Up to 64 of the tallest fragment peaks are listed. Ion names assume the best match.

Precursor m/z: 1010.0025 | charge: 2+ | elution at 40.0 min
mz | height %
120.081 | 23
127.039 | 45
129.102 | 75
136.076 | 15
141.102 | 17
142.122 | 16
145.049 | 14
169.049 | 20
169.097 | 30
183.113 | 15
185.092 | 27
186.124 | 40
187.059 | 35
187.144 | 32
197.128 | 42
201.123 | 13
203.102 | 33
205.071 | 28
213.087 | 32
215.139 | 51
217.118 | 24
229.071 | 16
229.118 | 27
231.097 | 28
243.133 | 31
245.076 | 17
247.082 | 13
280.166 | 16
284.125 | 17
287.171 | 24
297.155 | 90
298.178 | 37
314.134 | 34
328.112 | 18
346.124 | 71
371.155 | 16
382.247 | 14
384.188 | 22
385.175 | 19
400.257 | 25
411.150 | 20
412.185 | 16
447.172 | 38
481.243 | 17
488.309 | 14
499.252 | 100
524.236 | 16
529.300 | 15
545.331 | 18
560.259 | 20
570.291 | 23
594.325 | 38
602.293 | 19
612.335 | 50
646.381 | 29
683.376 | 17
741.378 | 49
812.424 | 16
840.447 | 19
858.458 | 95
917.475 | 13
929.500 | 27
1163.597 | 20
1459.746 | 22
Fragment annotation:
m/z 499.252: internal PDTGK
m/z 858.458: y8
m/z 297.155: internal PAQ
m/z 346.124: internal TED
m/z 215.139: b2
m/z 612.335: internal PDTGKI
m/z 197.128: b2-H2O
m/z 447.172: internal TTED
m/z 298.178: b3-H2O
m/z 314.134: internal PDT
m/z 187.144: a2
m/z 646.381: y6
m/z 929.500: y9
m/z 229.118: y2-H2O
m/z 400.257: internal TGKI
m/z 287.171: internal TGK
m/z 120.081: imm F
m/z 1459.746: y14
m/z 384.188: internal PAQS
m/z 1163.597: y11
m/z 560.259: b5
m/z 602.293: internal PAQSFA
m/z 385.175: internal APDT
m/z 840.447: y8-H2O
m/z 328.112: internal TED-H2O
m/z 545.331: y5
m/z 284.125: internal DPA
m/z 412.185: internal DPAQ
m/z 371.155: internal PDTG
m/z 488.309: y4
Top candidate: ITTEDPAQSFAPDTGKIEV
Est. probability: 90%
Elemental formula: C88H139N21O33
Calculated monoisotopic mass: 2017.9844 Da
Error: +3.0 ppm
Bonds covered: 8 of 18
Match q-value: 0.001
Protein match: Pyruvate carboxylase (AA0117_g6085, A0A177DP67)
Protein positions: 389-407
Neutral mass: 2017.990 Da
Specificity: one end was not made by the enzyme
Order taken from the database: I1-T2, T3-D5, P6-Q8, S9-F10, P12-D13, K16-V19

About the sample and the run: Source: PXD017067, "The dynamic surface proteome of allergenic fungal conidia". Experimental condition: organism: Alternaria alternata; material: resting conidia. The digestion used trypsin. Acquisition instrument: Q Exactive.